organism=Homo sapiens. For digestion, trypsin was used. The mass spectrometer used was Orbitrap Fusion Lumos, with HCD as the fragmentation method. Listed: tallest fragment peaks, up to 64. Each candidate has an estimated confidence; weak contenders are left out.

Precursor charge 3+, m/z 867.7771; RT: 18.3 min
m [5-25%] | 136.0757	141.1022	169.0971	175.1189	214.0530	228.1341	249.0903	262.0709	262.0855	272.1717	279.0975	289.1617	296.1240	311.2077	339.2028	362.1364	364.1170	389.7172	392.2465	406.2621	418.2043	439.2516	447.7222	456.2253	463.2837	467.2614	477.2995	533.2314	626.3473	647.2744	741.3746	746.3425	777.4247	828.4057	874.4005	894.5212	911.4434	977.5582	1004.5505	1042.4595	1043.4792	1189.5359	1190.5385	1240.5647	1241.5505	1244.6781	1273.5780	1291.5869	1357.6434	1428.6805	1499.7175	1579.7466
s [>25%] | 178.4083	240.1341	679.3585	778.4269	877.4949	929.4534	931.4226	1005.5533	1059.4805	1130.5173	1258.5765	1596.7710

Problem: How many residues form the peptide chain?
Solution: It contains 22 residues.

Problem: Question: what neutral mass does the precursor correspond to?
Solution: A neutral mass of 2600.309 Da follows from (m/z − 1.00728) × 3.

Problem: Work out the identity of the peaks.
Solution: b7 = 1005.5533; b5 = 778.4269; b4 = 679.3585; b6 = 877.4949; y15 = 1596.7710; y10 = 1130.5173; y8 = 931.4226; y11 = 1258.5765; int. PAA = 240.1341; y9 = 1059.4805; y12 = 1357.6434; y5 = 647.2744; y11-NH3 = 1241.5505; y13 = 1428.6805; y3 = 418.2043; int. PA = 169.0971; int. VQ = 228.1341; y6 = 746.3425; y9-NH3 = 1042.4595; y2 = 289.1617; int. PAAV = 339.2028; y14 = 1499.7175; a7 = 977.5582; y4 = 533.2314; int. PAAVQ = 467.2614; b10 = 1244.6781; int. PA-CO = 141.1022; y11-H2O = 1240.5647; y1 = 175.1189; y7 = 874.4005; b1 = 406.2621; y15-NH3 = 1579.7466; b2 = 477.2995

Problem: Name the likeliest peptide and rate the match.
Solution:
1. [+304.2071]-TASDVVQPAAVQAQGQVNDENR (prob. 99%)

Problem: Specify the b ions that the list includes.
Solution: b1, b2, b4, b5, b6, b7 and b10.

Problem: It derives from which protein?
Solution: Protein LSM14 homolog B (LSM14B, Q9BX40), residues 196 to 217.

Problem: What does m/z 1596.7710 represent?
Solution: The peak at m/z 1596.7710 is y15: the last 15 residues (PAAVQAQGQVNDENR), charge 1+.

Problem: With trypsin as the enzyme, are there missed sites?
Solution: No missed cleavages.